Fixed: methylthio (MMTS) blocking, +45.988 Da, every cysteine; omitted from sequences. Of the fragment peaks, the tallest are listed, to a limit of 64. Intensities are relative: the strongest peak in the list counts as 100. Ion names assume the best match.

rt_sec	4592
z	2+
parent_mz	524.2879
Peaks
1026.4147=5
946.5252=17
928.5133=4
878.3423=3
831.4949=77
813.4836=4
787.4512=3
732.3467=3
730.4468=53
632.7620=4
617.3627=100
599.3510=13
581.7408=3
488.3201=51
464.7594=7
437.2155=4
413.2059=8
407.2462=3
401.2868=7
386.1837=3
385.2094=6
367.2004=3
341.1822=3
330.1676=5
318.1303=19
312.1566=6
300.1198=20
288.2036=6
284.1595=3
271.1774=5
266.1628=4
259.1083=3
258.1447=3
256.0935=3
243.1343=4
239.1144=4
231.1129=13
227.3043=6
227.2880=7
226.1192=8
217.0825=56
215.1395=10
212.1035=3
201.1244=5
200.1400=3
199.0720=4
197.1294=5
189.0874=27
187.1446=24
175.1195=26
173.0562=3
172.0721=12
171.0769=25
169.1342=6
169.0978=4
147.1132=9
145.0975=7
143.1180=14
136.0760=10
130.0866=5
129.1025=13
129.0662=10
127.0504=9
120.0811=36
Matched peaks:
m/z 175.1195: y1
m/z 288.2036: y2
m/z 401.2868: y3
m/z 488.3201: y4
m/z 617.3627: y5
m/z 730.4468: y6
m/z 831.4949: y7
m/z 946.5252: y8
m/z 217.0825: b2
m/z 318.1303: b3
m/z 271.1774: y2-NH3
m/z 599.3510: y5-H2O
m/z 813.4836: y7-H2O
m/z 407.2462: y7-H2O 2+
m/z 928.5133: y8-H2O
m/z 464.7594: y8-H2O 2+
m/z 199.0720: b2-H2O
m/z 300.1198: b3-H2O
m/z 413.2059: b4-H2O
m/z 189.0874: a2
m/z 187.1446: internal TL-CO
m/z 197.1294: internal TL-H2O
m/z 201.1244: internal SL
m/z 215.1395: internal TL
m/z 243.1343: internal LE
m/z 312.1566: internal DTL-H2O
m/z 330.1676: internal DTL
Putative IDs:
- TDTLESLIR [99%]
Mods: none; Formula: C44H78N12O17; Monoisotopic mass: 1046.5608 Da; Precursor mass error: +0.4 ppm; Explained intensity: 68%; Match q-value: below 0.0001; Observed mass: 1046.561 Da

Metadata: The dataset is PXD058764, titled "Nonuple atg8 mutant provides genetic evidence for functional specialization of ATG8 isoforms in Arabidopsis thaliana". Origin (species): Arabidopsis thaliana. Experimental condition: strain: Col-0; material: seedlings, 7-day-old; extract: streptavidin pull-down of biotinylated proteins, on-bead trypsin digest. Proteins were digested with trypsin. Setup: Orbitrap Exploris 480, HCD.